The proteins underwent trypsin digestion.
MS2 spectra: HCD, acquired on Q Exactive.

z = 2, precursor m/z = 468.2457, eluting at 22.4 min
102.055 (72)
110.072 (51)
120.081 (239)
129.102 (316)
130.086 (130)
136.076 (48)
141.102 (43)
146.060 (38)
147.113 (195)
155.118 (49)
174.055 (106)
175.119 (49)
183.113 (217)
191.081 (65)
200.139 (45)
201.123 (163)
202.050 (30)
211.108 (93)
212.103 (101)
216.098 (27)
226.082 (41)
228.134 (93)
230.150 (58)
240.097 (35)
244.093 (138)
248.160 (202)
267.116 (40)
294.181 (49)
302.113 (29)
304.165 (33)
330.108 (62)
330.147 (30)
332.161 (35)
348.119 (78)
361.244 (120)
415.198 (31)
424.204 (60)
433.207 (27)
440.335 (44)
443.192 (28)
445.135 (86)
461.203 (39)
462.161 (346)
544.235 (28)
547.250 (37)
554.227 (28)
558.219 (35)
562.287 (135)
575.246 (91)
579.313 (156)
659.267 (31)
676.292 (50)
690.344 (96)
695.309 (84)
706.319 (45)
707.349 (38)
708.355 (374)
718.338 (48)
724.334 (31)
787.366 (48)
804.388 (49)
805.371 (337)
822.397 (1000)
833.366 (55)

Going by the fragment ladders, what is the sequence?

From precursor m/z 468.2457 and charge 2+, the neutral mass comes to 934.477 Da.

y series, C-terminal residue first, counted from water plus a proton (19.018):
y1 147.113: +128.095 = K
y2 248.160: +101.047 = T
y3 361.244: +113.084 = L/I
y(n) 579.313: +218.069 = a gap (could be A + M(+15.99), or M + S, in either order)
y(n) 708.355: +129.042 = E
y(n) 822.397: +114.042 = N
Delta (MH+ - last y): 113.09 = L/I

The b ladder begins at 1.007 (a proton) and is read from the N-terminus:
b2 228.134: +227.127 = a gap (could be A + R, or L/I + N, or Q + V, in either order)
b(n) 575.246: +347.112 = unidentified residues
Last b ion to whole peptide (MH+, less water): 342.23 = unidentified residues

Together the steps give LNE<gap 218.069>LTK, with each open stretch written as its mass. Read L as L or I.

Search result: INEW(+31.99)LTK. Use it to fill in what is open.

218.069: W(+31.99), 218.069 by calculation
Whole peptide: calculated 934.476 Da, measured 934.477.

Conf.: 90%
Annotated peaks:
* 102.055 = immonium E
* 129.102 = y1-H2O
* 130.086 = y1-NH3
* 147.113 = y1
* 200.139 = a2
* 211.108 = b2-NH3
* 216.098 = int. NE-CO
* 226.082 = int. NE-H2O
* 228.134 = b2
* 230.150 = y2-H2O
* 244.093 = int. NE
* 248.160 = y2
* 304.165 = int. W(+31.99)L-CO
* 330.108 = int. EW(+31.99)-H2O
* 332.161 = int. W(+31.99)L
* 348.119 = int. EW(+31.99)
* 361.244 = y3
* 415.198 = int. W(+31.99)LT-H2O
* 433.207 = int. W(+31.99)LT
* 443.192 = int. EW(+31.99)L-H2O
* 461.203 = int. EW(+31.99)L
* 462.161 = int. NEW(+31.99)
* 547.250 = a4
* 558.219 = b4-NH3
* 562.287 = y4-NH3
* 575.246 = b4
* 579.313 = y4
* 690.344 = y5-H2O
* 708.355 = y5
* 804.388 = y6-H2O
* 805.371 = y6-NH3
* 822.397 = y6